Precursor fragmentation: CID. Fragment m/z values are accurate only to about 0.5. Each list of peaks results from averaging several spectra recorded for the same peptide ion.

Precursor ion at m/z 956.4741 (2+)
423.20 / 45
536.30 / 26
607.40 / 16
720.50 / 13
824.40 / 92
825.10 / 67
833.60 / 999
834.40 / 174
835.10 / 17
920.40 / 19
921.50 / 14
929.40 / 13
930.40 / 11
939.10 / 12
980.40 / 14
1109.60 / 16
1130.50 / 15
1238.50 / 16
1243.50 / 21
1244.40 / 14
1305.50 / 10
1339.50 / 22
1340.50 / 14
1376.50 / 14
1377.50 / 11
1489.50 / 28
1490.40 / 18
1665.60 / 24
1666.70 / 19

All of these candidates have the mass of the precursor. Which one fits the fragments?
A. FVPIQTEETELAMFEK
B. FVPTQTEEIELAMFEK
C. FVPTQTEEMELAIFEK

Candidate C. Match counts for b and y ions: 4 for A, 8 for B and 13 for C.

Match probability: 99%
Ions assigned: 423.20: y3, 536.30: y4, 824.40: y14-H2O++, 833.60: y14++, 1305.50: b11, 1339.50: y11, 1340.50: y11 13C, 1489.50: b13, 1490.40: b13 13C, 1665.60: y14, 1666.70: y14 13C